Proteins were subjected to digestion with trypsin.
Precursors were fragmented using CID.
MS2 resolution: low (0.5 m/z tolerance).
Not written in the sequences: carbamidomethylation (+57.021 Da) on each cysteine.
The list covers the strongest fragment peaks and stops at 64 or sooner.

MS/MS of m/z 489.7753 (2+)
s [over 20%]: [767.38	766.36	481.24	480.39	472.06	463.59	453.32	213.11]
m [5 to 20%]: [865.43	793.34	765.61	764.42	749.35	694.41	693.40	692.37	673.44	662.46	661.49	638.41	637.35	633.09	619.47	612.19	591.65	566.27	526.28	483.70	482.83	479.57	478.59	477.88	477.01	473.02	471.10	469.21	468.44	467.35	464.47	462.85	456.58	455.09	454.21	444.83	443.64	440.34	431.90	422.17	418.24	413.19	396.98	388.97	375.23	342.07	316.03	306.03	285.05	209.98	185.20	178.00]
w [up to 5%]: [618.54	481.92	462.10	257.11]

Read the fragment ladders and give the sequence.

Precursor (2+) at m/z 489.7753: neutral mass 977.536 Da.

y ions read from the C-terminal end; the starting point is water plus a proton (19.018):
y2 306.03: +287.01 = a mass that would fit M + R, or T + W
y3 453.32: +147.29 = F
y4 566.27: +112.95 = L/I
y5 637.35: +71.08 = A
y6 766.36: +129.01 = E
y7 865.43: +99.07 = V
What remains between the final y ion and the whole peptide (MH+)? 113.11 = L/I

b ions read from the N-terminal end; the starting point is a proton (1.007):
b2 213.11: +212.10 = a mass that would fit D + P, or L/I + V
b4 413.19: +200.08 = a mass that would fit A + E, or L/I + S, or T + V
b5 526.28: +113.09 = L/I
b6 673.44: +147.16 = F
Subtract the last b ion from the whole peptide (MH+, less water): 287.09 = a mass that would fit M + R, or T + W

These singly charged ions give only part of the sequence: LVEALF<287.01>. L = Leu or Ile.

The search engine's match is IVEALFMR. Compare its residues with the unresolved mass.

287.01 = MR (calculated 287.142)
Total: 977.537 Da calculated, 977.536 Da from the precursor.

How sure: 99%
Annotation: 185.20 = a2, 213.11 = b2, 306.03 = y2, 413.19 = b4, 453.32 = y3, 480.39 = prec-18^2, 526.28 = b5, 566.27 = y4, 637.35 = y5, 638.41 = y5 iso1, 673.44 = b6, 749.35 = y6-17, 766.36 = y6, 767.38 = y6 iso1, 865.43 = y7